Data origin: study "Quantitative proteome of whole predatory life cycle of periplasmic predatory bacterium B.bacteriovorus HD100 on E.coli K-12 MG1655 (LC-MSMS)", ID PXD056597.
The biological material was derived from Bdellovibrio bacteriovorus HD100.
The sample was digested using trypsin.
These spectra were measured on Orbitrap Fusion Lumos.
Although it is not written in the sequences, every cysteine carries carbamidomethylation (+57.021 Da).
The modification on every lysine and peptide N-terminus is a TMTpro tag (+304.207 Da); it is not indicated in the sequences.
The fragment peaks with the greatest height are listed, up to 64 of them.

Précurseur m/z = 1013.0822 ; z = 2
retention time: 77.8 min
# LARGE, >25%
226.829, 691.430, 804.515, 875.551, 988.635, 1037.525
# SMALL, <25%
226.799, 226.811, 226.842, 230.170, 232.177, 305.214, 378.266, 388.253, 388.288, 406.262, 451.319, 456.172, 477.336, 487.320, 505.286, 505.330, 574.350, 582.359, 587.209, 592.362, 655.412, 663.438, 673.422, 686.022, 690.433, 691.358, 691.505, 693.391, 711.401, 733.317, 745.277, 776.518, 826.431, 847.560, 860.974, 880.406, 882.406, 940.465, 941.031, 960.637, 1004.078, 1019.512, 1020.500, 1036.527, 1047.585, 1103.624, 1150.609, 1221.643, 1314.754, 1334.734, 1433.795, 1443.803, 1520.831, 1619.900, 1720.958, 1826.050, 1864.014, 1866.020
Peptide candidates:
1. TVSVLALPNDEMK, 99%
Mods: only the fixed ones
Formula: C77[13C]14H155N17[15N]4O27S
Mass error: +1.3 ppm
Share of listed intensity explained: 83%
Bond coverage: 12 of 12
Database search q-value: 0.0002
Protein match: Ribonuclease Y 1 (rny1, Q6MNQ3)
Organism: Bdellovibrio bacteriovorus
Precursor neutral mass: 2024.150 Da
Stretches of unproven order: none
Assignments:
  451.319 y(1)
  582.359 y(2)
  711.401 y(3)
  826.431 y(4)
  940.465 y(5)
  1037.525 y(6)
  1150.609 y(7)
  1221.643 y(8)
  1334.734 y(9)
  1433.795 y(10)
  1520.831 y(11)
  1619.900 y(12)
  406.262 b(1)
  505.330 b(2)
  592.362 b(3)
  691.430 b(4)
  804.515 b(5)
  875.551 b(6)
  988.635 b(7)
  1314.754 b(10)
  1443.803 b(11)
  693.391 y(3)-H2O
  1019.512 y(6)-H2O
  1020.500 y(6)-NH3
  487.320 b(2)-H2O
  574.350 b(3)-H2O
  673.422 b(4)-H2O
  378.266 a(1)
  477.336 a(2)
  663.438 a(4)
  776.518 a(5)
  847.560 a(6)
  960.637 a(7)
  1004.078 precursor-H2O^2
  456.172 internal-PNDE
  587.209 internal-PNDEM
  305.214 intact tag